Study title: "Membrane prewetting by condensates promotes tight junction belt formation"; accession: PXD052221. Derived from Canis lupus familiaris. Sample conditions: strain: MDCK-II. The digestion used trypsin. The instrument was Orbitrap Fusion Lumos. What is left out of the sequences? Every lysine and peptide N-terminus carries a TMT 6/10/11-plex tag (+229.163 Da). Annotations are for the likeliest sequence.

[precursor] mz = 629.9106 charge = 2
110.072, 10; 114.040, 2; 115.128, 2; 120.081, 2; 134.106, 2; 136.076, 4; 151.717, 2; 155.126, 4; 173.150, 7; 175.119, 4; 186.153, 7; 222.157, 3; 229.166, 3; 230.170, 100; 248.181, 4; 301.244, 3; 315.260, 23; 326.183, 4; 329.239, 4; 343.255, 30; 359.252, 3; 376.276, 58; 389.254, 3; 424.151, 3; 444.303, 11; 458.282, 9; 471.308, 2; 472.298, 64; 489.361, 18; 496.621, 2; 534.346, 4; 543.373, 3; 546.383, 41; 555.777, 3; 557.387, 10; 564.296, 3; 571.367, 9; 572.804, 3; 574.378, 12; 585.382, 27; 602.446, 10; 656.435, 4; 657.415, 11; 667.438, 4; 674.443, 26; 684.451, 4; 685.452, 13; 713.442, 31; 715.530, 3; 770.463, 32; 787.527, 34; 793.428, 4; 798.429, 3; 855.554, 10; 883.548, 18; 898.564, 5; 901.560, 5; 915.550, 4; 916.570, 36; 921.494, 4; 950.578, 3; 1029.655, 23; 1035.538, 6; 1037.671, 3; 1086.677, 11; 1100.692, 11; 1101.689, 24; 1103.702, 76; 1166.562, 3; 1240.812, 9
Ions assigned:
* 376.276 = y1 +K
* 489.361 = y2 +I
* 546.383 = y3 +G
* 674.443 = y4 +Q
* 787.527 = y5 +L
* 916.570 = y6 +E
* 343.255 = b1 +L
* 472.298 = b2 +E
* 585.382 = b3 +L
* 713.442 = b4 +Q
* 770.463 = b5 +G
* 883.548 = b6 +I
* 359.252 = y1-NH3
* 656.435 = y4-H2O
* 657.415 = y4-NH3
* 898.564 = y6-H2O
* 315.260 = a1
* 444.303 = a2
* 557.387 = a3
* 685.452 = a4
* 855.554 = a6
* 230.170 = whole tag
Best candidate: LELQGIK (high, 99%)
Modified residues: only the fixed ones | Monoisotopic mass: 1257.8062 Da | Share of listed intensity explained: 65% | Bonds covered: 6 of 6 | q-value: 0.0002 | Residues the ladder does not order: none